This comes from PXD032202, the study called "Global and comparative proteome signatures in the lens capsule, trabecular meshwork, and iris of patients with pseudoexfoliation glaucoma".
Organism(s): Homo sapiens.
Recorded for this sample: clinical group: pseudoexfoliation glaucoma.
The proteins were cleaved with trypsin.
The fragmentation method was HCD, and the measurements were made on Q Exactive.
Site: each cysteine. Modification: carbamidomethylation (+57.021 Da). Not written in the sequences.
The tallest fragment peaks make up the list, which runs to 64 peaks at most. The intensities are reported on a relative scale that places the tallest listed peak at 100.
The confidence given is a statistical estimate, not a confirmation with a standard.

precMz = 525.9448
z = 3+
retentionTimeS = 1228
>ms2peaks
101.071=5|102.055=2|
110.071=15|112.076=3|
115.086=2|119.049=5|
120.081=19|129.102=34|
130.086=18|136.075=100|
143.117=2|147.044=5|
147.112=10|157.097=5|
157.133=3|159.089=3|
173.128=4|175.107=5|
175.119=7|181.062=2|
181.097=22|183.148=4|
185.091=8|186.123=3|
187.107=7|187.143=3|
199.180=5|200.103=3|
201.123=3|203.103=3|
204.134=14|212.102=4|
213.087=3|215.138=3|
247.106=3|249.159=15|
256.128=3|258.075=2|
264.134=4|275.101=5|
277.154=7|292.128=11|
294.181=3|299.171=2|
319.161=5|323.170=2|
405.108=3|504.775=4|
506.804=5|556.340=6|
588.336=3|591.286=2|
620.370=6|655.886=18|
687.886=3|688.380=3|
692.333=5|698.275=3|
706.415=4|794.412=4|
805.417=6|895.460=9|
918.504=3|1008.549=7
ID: YQYLLTGRVYDGK
Match probability: 99%
Alternatives: none in contention
Formula: C73H110N18O21 | Error: +2.1 ppm | Protein: Metalloproteinase inhibitor 3 (TIMP3, P35625) | Position in protein: 100-112 | Organism: Homo sapiens | Measured neutral mass: 1574.813 Da
Annotation: 101.07 imm Q, 129.10 y1-18, 130.09 y1-17, 136.08 imm Y, 147.11 y1, 186.12 y2-18, 187.11 y2-17, 187.14 int LT-28, 204.13 y2, 215.14 int LT, 249.16 int YL-28, 264.13 a2, 275.10 b2-17, 277.15 int YL, 292.13 b2, 319.16 y3, 504.78 y9^2+, 794.41 y7, 895.46 y8, 1008.55 y9